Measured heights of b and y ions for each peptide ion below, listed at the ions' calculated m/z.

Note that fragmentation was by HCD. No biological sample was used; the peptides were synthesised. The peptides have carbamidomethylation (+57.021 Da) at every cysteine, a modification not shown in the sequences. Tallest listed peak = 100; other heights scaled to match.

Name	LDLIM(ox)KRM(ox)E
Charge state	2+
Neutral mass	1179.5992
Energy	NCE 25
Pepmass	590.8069
(148.06,8) "y1"
(229.12,11) "b2"
(295.10,2) "y2"
(342.20,22) "b3"
(363.67,2) "y5++"
(420.21,10) "y6++"
(443.76,4) "b7++"
(451.20,10) "y3"
(455.29,4) "b4"
(476.75,100) "y7++"
(517.28,13) "b8++"
(534.26,26) "y8++"
(579.29,9) "y4"
(602.32,5) "b5"
(726.33,29) "y5"
(839.41,14) "y6"
(886.52,3) "b7"
(952.50,7) "y7"
//

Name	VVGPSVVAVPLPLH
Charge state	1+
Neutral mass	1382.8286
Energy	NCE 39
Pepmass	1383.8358
(156.08,100) "y1"
(199.14,6) "b2"
(256.17,5) "b3"
(269.16,17) "y2"
(366.21,75) "y3"
(440.25,13) "b5"
(479.30,7) "y4"
(539.32,11) "b6"
(576.35,12) "y5"
(709.42,5) "b8"
//

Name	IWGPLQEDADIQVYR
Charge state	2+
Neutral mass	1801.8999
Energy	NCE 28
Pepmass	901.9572
(175.12,10) "y1"
(300.17,21) "b2"
(338.18,22) "y2"
(357.19,8) "b3"
(437.25,14) "y3"
(454.24,8) "b4"
(565.31,24) "y4"
(567.33,4) "b5"
(618.80,8) "y10++"
(675.34,3) "y11++"
(678.39,28) "y5"
(695.39,7) "b6"
(723.86,72) "y12++"
(752.38,100) "y13++"
(793.42,22) "y6"
(824.43,4) "b7"
(845.42,41) "y14++"
(864.46,25) "y7"
(979.48,52) "y8"
(1108.53,81) "y9"
(1125.52,4) "b10"
(1236.59,54) "y10"
(1349.67,13) "y11"
(1446.72,22) "y12"
(1503.74,74) "y13"
//

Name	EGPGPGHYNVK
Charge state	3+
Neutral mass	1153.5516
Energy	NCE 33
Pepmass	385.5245
(147.11,91) "y1"
(246.18,25) "y2"
(330.68,29) "y5++"
(407.71,64) "y7++"
(436.22,100) "y8++"
(523.29,38) "y4"
(660.35,21) "y5"
(717.37,37) "y6"
//

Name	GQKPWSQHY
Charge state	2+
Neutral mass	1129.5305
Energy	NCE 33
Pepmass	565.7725
(182.08,21) "y1"
(186.09,20) "b2"
(319.14,29) "y2"
(409.19,12) "y6++"
(447.20,5) "y3"
(473.23,20) "y7++"
(475.24,22) "b8++"
(534.23,21) "y4"
(684.35,11) "b6"
(720.31,11) "y5"
(812.40,7) "b7"
(817.36,100) "y6"
(945.46,13) "y7"
//